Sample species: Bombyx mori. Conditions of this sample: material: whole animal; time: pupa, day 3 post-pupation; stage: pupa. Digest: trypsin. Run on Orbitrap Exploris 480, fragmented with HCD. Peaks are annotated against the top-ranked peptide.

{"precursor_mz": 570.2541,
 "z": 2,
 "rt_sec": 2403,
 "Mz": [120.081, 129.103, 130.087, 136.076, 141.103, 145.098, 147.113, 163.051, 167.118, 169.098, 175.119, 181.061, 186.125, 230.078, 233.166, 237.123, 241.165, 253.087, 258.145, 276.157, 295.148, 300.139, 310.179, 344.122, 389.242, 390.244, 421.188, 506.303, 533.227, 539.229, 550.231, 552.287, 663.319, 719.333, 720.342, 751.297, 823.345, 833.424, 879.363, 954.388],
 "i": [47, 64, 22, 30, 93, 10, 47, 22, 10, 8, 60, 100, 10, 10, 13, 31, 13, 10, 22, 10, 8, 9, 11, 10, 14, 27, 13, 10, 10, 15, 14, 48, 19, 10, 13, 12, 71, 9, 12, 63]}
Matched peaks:
ion	m/z
y1	175.12
y3	421.19
y4	550.23
y5	663.32
y6	823.35
y7	954.39
b2-NH3	300.14
Best match: K[+57.0215]MC[+57.0215]IEMDR
Reliability: moderate
Close rivals: [+57.0215]-KMC[+57.0215]IEMDR - very weak